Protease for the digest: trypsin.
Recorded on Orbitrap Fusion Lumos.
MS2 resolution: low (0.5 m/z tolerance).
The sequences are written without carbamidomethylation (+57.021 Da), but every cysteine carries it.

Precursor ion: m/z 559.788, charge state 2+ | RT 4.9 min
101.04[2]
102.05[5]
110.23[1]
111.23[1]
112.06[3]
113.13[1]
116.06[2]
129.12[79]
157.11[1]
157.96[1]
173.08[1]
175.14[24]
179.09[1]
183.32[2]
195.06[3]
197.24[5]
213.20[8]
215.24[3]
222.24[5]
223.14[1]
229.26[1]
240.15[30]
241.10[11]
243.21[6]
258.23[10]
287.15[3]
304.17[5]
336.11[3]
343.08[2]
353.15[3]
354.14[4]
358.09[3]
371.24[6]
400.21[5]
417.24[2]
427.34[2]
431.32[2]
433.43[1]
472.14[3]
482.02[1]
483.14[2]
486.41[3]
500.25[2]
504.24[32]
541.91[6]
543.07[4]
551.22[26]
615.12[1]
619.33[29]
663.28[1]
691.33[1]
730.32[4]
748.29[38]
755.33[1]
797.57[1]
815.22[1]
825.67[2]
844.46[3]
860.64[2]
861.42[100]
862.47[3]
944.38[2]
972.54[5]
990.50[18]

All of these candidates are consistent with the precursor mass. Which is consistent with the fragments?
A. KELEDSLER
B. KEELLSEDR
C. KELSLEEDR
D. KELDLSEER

KELEDSLER, candidate A.

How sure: 99%
Ion assignments: 101.04 (a1) | 175.14 (y1) | 240.15 (b2-H2O) | 258.23 (b2) | 287.15 (y2-NH3) | 304.17 (y2) | 353.15 (b3-H2O) | 354.14 (b3-NH3) | 371.24 (b3) | 400.21 (y3-NH3) | 417.24 (y3) | 486.41 (y4-H2O) | 500.25 (b4) | 504.24 (y4) | 619.33 (y5) | 730.32 (y6-H2O) | 748.29 (y6) | 844.46 (y7-NH3) | 861.42 (y7) | 862.47 (y7 isotope) | 944.38 (b8) | 972.54 (y8-H2O) | 990.50 (y8)